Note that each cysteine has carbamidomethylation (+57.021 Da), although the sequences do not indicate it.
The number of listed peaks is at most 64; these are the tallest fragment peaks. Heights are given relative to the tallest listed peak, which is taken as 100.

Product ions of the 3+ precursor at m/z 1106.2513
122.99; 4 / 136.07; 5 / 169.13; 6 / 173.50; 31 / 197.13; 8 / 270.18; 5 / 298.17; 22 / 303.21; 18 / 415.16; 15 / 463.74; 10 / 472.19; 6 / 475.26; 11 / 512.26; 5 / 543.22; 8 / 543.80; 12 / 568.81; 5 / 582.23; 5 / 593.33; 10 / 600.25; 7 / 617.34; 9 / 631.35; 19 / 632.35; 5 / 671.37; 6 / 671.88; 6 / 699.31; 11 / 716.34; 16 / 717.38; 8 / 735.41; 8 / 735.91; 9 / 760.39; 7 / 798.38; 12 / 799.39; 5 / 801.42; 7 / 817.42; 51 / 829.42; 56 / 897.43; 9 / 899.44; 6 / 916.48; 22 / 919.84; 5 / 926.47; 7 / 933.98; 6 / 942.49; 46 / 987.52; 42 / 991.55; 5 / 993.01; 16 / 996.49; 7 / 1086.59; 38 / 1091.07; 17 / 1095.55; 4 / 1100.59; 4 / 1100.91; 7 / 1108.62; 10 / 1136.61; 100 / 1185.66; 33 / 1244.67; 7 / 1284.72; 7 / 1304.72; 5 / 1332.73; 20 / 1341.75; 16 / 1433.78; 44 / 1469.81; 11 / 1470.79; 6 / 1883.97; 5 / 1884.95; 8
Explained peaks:
- 1136.61: b10
- 829.42: b7
- 817.42: y8
- 942.49: y20²⁺
- 1433.78: b13
- 987.52: y10
- 1086.59: y11
- 1185.66: y12
- 298.17: int. PVT
- 916.48: y9
- 1332.73: b12
- 631.35: y6
- 303.21: y2
- 1091.07: y23²⁺
- 993.01: y21²⁺
- 1341.75: y14
- 716.34: b6
- 415.16: int. PGME
- 543.80: y11²⁺
- 699.31: b6-NH3
- 1469.81: y16
- 475.26: y4
- 593.33: y12²⁺
- 1108.62: a10
- 463.74: b8²⁺
- 617.34: b11²⁺
- 735.91: y16²⁺ iso1
- 197.13: int. PV
- 543.22: int. PGMEGA
- 735.41: y16²⁺
- 760.39: y7
- 1284.72: y13
- 801.42: a7
- 1244.67: y26²⁺
- 926.47: b8
- 472.19: int. PGMEG
- 671.88: y14²⁺ iso1
- 671.37: y14²⁺
- 169.13: int. PV-CO
- 136.07: Imm-Y
- 512.26: b9²⁺
- 568.81: b10²⁺
- 1883.97: y20
- 270.18: int. VVA
Match: (-17.03)-QGLYDRLPPLPVTPGMEGAGVVVAVGEGVGDRK [high, 99%]
Mods: cyclisation to pyroglutamate on the N-terminus
Molecular formula: C147H238N40O45S
Bonds covered: 20 of 32
Source protein: Synaptic vesicle membrane protein VAT-1 homolog (Vat1, Q62465)
Position in protein: 110-142
Taxon: Mus musculus
Order not fixed by the main ion series: Q1-R6, P14-E17, G18-A19, G28-V29, G30-D31, R32-K33

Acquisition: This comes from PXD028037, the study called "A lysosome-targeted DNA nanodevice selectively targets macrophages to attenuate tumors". Taxonomy: Mus musculus. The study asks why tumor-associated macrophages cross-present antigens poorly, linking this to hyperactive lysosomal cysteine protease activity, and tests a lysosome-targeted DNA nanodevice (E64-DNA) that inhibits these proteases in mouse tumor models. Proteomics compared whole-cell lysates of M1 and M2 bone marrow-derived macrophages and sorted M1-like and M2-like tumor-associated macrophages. Proteolysis was carried out with trypsin. Fragmentation by HCD; spectra measured on Orbitrap Fusion Lumos.